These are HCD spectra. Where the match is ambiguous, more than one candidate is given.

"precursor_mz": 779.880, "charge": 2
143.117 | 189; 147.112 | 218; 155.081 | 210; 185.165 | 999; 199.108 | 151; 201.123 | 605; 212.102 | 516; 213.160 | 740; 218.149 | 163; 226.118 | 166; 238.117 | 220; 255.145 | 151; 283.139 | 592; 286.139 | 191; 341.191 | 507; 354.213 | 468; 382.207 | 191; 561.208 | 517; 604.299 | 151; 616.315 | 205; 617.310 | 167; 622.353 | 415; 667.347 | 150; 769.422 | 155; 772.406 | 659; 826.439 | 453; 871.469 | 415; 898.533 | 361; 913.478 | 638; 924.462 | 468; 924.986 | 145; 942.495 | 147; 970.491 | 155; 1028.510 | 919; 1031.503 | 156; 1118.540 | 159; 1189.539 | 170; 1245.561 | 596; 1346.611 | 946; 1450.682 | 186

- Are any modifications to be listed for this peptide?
  Yes, the peptide bears carbamidomethylation on C5.

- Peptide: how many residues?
  Number of residues: 15.

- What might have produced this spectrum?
  LVTGC(+57.02)DSGFGFSLAK
Posterior probability: 99%
Alternative assignments: none

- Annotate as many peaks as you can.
  147.11 = y_1 +K, 218.15 = y_2 +A, 622.35 = y_6, 769.42 = y_7 +F, 826.44 = y_8 +G, 913.48 = y_9 +S, 1028.51 = y_10 +D, 1245.56 = y_12 +GC(+57.02), 1346.61 = y_13 +T, 213.16 = b_2 +LV, 201.12 = y_2-NH3, 185.17 = a_2

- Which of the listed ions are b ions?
  b2.

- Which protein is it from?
  D-beta-hydroxybutyrate dehydrogenase, mitochondrial (BDH1, Q02338), residues 59 to 73.